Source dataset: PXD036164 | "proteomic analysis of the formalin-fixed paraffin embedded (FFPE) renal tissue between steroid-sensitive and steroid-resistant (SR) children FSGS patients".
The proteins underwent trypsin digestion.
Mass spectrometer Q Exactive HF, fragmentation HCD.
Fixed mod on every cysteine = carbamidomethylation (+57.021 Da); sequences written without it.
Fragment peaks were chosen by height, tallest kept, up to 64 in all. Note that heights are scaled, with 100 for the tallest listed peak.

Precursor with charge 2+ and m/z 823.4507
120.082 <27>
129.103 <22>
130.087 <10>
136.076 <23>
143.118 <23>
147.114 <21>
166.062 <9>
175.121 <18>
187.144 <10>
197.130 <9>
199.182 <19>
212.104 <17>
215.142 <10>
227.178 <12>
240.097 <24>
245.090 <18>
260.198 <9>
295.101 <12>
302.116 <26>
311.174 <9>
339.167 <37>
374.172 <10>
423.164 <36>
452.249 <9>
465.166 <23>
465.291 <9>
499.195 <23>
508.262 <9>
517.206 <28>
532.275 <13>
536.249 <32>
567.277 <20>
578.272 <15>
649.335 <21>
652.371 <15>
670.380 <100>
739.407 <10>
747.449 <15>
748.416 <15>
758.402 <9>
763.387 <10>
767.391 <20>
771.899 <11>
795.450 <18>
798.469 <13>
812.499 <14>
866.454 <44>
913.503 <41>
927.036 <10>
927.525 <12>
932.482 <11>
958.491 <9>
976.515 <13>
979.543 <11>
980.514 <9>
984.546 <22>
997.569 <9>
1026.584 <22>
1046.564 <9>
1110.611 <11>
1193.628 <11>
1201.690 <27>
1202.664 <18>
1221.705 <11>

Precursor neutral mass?
Take the m/z, subtract 1.00728, multiply what remains by 2, and you get 1644.887 Da.

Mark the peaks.
  147.114 y1
  260.198 y2
  670.380 y6
  997.569 y9
  166.062 b1
  423.164 b3
  536.249 b4
  649.335 b5
  976.515 b8
  129.103 y1-H2O
  130.087 y1-NH3
  652.371 y6-H2O
  767.391 y7-H2O
  979.543 y9-H2O

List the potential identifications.
(+27.99)-HEQILVLDPPTDLK
Reliability: probable

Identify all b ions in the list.
b1, b3, b4, b5 and b8.